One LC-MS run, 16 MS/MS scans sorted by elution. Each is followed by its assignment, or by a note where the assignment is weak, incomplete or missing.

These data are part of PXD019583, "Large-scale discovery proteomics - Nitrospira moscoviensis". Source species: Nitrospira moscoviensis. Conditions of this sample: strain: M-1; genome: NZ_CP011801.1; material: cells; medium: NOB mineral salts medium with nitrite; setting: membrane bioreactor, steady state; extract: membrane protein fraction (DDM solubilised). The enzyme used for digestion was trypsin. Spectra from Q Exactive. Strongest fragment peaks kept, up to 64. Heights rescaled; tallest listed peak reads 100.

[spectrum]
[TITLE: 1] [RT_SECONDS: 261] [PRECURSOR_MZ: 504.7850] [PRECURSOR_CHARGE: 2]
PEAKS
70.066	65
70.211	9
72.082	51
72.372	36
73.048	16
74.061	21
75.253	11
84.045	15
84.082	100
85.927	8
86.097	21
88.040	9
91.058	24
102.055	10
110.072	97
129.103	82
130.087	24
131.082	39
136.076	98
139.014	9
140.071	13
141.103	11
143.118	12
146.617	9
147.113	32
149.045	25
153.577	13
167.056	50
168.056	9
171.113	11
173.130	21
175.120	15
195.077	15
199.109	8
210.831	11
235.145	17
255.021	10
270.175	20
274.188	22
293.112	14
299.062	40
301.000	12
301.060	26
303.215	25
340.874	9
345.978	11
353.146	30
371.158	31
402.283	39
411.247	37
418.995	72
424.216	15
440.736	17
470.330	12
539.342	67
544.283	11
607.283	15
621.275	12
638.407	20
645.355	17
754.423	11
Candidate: [-17.0265]-QTGTVHVRK, probability 85%; anything else, probability 15%
Modified residues: cyclisation to pyroglutamate on the N-terminus | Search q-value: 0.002 | From protein: Membrane protein insertase YidC (oxaA, A0A0K2G780) | Order taken from the database: Q1-T4
Interpreted peaks: 84.082: K-17 immonium, 110.072: H immonium, 129.103: y(1)-18, 539.342: y(4), 72.082: V immonium, 402.283: y(3), 147.113: y(1), 371.158: b(4), 353.146: b(4)-18, 303.215: y(2), 130.087: y(1)-17, 74.061: T immonium, 270.175: y(4)(2+), 638.407: y(5), 84.045: a(1), 607.283: b(6), 195.077: b(2)-18

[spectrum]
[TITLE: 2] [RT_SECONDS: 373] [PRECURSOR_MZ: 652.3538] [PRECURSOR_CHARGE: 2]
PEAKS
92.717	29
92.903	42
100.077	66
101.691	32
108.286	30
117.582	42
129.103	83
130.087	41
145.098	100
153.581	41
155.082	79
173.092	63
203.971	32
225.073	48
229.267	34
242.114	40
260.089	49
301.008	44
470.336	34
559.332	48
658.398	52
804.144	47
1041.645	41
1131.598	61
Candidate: ATSGDTIVRQQK, probability 75%; anything else, probability 25%
Interpreted peaks: 145.098: a(2), 129.103: y(1)-18, 155.082: b(2)-18, 173.092: b(2), 1131.598: y(10), 658.398: y(5), 260.089: SGD internal, 559.332: y(4), 130.087: y(1)-17, 242.114: b(3)-18

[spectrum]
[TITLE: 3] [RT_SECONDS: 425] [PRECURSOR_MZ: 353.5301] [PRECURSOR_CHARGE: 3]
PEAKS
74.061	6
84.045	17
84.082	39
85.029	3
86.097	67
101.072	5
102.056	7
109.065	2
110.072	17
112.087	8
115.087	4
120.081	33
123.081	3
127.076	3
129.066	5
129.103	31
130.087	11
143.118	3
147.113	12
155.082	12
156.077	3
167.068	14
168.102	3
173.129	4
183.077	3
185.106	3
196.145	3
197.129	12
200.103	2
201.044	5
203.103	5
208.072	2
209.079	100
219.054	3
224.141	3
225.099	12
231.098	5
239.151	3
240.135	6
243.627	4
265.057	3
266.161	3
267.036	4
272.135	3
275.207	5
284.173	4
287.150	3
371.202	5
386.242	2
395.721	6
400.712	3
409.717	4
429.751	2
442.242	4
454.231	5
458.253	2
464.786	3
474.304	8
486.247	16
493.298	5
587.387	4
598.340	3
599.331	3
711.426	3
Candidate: EAFRLASHK, probability 95%
Modified residues: none | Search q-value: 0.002 | From protein: Large ribosomal subunit protein uL16 (rplP, A0A0K2G9J2) | Order taken from the database: E1-A2, R4-L5
Interpreted peaks: 86.097: L/I immonium, 84.082: K-17 immonium, 120.081: F immonium, 129.103: y(1)-18, 110.072: H immonium, 84.045: E-18 immonium, 486.247: b(4)-18, 147.113: y(1), 130.087: y(1)-17, 112.087: R-17 immonium, 102.056: a(1), 74.061: y(1)(2+), 371.202: y(3), 243.627: b(4)-18(2+), 284.173: y(2), 442.242: y(4), 183.077: b(2)-18, 711.426: y(6), 266.161: y(2)-18, 599.331: b(5)-18, 429.751: y(7)(2+)

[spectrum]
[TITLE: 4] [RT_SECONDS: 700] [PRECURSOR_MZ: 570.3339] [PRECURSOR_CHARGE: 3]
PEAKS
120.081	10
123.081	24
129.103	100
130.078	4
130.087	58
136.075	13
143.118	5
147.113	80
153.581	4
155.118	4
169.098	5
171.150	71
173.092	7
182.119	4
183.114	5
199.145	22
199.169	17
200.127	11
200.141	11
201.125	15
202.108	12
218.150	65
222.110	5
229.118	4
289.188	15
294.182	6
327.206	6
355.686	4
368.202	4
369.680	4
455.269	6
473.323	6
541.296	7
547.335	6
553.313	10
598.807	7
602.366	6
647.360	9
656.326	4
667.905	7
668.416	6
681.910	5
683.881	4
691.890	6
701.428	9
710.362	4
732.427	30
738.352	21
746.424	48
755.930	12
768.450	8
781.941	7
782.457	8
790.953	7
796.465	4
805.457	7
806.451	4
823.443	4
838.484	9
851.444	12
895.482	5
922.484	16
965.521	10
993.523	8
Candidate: VVQIRVNGARTPAEAK, probability 90%
Modified residues: none | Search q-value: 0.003 | From protein: Arginine biosynthesis bifunctional protein ArgJ (argJ, A0A0K2GBD1) | Order taken from the database: I4-R10, T11-A13
Interpreted peaks: 129.103: y(1)-18, 147.113: y(1), 171.150: a(2), 218.150: y(2), 130.087: y(1)-17, 746.424: b(14)(2+), 199.145: b(2), 201.125: y(2)-17, 755.930: y(14)(2+), 200.141: y(2)-18, 781.941: b(15)(2+), 805.457: y(15)(2+), 691.890: y(13)(2+), 547.335: b(10)(2+), 327.206: b(3), 681.910: b(13)(2+), 169.098: PA internal, 796.465: y(15)-18(2+)

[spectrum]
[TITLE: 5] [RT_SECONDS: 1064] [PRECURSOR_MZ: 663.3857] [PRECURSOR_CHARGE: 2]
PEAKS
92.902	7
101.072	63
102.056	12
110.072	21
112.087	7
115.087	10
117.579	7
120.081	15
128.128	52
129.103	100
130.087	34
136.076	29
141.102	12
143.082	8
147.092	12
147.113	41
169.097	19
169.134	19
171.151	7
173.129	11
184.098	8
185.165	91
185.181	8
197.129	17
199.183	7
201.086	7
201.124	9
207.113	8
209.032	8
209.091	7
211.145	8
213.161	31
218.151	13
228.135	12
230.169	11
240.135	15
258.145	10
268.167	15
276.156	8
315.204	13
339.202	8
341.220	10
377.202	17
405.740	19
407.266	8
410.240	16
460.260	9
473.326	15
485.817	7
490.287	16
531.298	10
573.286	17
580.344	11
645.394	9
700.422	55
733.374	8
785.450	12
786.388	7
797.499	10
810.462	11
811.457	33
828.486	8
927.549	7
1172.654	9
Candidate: unassigned

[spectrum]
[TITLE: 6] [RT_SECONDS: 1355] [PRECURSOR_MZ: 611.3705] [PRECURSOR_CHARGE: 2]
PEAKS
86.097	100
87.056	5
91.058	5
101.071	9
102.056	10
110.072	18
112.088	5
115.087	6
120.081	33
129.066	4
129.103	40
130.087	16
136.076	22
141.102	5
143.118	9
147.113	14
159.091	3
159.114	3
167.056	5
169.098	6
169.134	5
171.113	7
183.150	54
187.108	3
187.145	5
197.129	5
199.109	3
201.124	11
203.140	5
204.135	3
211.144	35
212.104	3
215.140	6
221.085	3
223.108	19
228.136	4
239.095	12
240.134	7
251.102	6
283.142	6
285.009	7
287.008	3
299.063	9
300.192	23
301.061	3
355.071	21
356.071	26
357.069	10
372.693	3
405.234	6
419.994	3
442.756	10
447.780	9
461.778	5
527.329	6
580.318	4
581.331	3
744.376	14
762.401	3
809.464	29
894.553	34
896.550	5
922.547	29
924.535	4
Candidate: LGVTRPANLPIA, probability 60%; anything else, probability 40%
Interpreted peaks: 86.097: L/I immonium, 894.553: a(9), 809.464: b(8), 922.547: b(9), 300.192: y(3), 143.118: a(2), 171.113: b(2), 405.234: b(8)(2+), 283.142: PAN internal, 527.329: b(5), 203.140: y(2), 461.778: b(9)(2+), 87.056: N immonium, 112.088: R-17 immonium, 581.331: y(6)-17

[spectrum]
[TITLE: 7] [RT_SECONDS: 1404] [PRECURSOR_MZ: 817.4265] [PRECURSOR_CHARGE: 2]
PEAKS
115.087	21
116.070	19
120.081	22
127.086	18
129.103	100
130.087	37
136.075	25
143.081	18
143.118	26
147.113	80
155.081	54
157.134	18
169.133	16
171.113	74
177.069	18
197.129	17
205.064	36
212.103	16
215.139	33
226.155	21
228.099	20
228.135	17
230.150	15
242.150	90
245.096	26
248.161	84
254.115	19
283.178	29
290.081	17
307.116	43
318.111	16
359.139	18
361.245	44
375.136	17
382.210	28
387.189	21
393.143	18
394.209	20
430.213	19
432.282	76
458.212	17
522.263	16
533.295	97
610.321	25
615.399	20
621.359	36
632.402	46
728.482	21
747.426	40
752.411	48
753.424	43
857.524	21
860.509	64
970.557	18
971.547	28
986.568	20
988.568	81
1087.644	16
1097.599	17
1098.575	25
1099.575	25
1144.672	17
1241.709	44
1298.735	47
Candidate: none found

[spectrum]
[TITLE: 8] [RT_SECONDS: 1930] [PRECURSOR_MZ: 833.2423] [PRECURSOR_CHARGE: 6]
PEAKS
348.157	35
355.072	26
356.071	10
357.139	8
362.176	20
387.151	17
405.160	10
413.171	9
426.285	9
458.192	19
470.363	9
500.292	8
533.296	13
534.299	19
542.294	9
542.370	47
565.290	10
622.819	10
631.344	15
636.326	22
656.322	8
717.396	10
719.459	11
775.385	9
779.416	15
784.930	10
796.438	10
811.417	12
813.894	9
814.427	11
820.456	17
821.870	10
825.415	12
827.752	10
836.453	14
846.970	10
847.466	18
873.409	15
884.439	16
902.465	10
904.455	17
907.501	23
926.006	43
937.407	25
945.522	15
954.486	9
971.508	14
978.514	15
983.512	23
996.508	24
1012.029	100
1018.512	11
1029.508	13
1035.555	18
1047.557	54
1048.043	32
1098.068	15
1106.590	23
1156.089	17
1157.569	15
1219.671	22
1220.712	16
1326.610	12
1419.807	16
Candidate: unknown

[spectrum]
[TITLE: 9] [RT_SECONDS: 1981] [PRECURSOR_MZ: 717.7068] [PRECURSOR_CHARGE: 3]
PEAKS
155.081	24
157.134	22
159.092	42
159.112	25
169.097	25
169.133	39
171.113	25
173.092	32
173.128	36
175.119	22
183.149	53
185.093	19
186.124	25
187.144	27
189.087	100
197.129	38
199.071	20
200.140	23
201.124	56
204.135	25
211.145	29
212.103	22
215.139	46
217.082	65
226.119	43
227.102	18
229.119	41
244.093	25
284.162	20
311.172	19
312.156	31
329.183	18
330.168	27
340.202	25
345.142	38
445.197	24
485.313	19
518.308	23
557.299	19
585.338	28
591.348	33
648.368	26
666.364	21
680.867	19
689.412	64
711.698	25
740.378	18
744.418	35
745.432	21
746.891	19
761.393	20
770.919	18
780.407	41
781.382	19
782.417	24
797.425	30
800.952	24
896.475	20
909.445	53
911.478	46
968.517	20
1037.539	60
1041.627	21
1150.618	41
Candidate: DTIDLTDQVIKEFDRTNK, probability 99%
Modified residues: none | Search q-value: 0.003 | From protein: Putative Periplasmic chaperone Skp (NITMOv2_1689, A0A0K2GB62) | Order taken from the database: D1-T2, D7-V9, F13-D14, R15-K18
Interpreted peaks: 189.087: a(2), 217.082: b(2), 1037.539: y(8), 909.445: y(7), 911.478: y(15)(2+), 1150.618: y(9), 780.407: y(6), 345.142: TDQ internal, 173.092: y(3)-17(2+), 312.156: b(3)-18, 797.425: y(13)(2+), 330.168: b(3), 711.698: prec-18(3+), 445.197: b(4), 518.308: y(4), 199.071: b(2)-18, 746.891: y(12)(2+), 680.867: y(11)-17(2+)

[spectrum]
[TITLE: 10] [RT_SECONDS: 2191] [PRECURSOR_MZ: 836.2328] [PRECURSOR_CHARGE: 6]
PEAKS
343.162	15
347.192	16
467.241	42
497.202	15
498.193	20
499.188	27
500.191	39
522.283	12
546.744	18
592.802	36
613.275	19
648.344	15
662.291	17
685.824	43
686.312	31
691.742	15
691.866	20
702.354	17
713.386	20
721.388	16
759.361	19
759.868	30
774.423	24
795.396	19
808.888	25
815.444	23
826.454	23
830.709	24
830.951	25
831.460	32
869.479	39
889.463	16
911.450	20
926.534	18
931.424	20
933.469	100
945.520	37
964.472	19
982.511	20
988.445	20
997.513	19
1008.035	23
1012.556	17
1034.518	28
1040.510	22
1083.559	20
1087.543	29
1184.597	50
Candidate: none found

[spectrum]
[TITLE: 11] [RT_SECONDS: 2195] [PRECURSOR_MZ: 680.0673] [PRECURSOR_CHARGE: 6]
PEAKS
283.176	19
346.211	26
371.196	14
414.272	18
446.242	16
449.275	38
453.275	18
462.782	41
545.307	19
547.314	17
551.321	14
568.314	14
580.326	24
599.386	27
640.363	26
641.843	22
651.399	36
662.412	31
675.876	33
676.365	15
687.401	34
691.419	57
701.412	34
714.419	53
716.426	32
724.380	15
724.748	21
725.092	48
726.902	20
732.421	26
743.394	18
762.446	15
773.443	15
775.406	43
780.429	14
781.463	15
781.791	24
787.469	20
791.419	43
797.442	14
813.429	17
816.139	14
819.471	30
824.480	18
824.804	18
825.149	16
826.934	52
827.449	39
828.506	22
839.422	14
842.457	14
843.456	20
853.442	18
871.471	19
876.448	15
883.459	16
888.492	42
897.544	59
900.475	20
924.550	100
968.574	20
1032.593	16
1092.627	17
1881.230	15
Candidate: not identified

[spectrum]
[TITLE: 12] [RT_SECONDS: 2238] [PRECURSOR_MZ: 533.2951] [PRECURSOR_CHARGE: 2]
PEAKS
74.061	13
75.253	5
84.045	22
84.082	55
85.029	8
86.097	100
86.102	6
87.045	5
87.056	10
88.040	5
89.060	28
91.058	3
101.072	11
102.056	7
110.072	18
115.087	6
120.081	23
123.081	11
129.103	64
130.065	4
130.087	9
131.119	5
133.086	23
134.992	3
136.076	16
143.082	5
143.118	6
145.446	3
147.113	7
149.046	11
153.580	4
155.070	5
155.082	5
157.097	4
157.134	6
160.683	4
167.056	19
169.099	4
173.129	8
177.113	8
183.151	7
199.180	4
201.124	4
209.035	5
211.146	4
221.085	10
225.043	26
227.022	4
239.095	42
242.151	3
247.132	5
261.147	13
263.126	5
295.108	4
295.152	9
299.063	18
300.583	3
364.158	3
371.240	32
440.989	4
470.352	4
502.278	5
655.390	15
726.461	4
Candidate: unassigned

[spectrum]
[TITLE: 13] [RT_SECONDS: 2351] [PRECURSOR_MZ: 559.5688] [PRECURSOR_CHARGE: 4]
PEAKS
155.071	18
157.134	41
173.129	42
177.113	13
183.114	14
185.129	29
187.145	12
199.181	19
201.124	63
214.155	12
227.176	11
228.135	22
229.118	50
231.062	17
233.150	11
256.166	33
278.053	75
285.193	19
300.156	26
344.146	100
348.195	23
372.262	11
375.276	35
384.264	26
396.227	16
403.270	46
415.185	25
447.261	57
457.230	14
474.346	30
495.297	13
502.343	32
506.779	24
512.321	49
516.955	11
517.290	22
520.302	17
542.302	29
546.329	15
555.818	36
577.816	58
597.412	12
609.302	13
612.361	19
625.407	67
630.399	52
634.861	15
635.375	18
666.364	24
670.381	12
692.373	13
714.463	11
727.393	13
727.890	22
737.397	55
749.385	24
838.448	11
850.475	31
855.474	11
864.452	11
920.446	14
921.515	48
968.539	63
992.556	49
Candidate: unassigned

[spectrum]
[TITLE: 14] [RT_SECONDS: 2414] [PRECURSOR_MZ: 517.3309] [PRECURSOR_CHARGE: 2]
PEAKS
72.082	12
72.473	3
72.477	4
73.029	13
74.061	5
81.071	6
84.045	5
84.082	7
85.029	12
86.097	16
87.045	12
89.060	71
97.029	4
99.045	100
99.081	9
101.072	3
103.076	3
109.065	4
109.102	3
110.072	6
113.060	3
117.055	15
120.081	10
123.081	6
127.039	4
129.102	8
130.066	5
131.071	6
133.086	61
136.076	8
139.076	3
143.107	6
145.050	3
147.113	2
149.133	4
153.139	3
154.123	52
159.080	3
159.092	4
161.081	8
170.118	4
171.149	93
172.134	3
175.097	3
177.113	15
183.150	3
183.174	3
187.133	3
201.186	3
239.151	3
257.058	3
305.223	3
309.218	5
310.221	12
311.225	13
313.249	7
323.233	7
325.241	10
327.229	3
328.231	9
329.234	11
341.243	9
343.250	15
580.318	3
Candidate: not identified

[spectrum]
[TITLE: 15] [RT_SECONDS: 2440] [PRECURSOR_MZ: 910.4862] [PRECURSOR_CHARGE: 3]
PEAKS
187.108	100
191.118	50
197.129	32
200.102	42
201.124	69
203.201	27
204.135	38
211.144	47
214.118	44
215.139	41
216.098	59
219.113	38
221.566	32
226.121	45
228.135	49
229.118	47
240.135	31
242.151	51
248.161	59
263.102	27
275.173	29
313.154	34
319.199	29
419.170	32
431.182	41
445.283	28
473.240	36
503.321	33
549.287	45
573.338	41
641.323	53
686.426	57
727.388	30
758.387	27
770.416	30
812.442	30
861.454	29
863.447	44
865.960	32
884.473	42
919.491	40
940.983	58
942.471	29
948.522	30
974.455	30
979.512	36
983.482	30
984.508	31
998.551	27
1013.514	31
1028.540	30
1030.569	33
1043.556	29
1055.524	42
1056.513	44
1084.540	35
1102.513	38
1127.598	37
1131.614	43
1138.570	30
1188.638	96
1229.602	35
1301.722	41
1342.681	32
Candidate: SVEDPIFDAQVNILGTMNVLQQAVK, probability 90%
Modified residues: none | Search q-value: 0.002 | From protein: Putative UDP-glucose 4-epimerase (NITMOv2_4165, A0A0K2GHX0) | Order taken from the database: S1-V2, E3-D4, P5-I6, F7-A9, V11-I13, M17-V19, Q22-K25
Interpreted peaks: 187.108: b(2), 1188.638: y(11), 686.426: y(6), 641.323: b(6), 1131.614: y(10), 573.338: y(5), 1301.722: y(12), 431.182: b(4), 1102.513: b(10), 473.240: DPIF internal, 1030.569: y(9), 974.455: b(9), 445.283: y(4)

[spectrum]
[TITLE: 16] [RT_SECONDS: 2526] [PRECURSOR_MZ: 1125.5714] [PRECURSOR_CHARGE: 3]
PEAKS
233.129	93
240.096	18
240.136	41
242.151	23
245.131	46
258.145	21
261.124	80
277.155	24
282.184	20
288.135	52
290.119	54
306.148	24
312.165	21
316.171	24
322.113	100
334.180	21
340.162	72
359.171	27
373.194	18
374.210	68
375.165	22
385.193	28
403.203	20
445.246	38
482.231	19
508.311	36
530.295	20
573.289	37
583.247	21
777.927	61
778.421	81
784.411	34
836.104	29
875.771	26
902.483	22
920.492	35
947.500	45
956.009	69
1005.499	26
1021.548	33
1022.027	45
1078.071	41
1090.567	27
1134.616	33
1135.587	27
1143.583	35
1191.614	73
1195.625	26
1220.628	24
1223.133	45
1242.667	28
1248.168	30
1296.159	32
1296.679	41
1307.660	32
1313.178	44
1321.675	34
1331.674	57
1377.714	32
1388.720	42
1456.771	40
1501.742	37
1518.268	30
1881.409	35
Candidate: no reliable match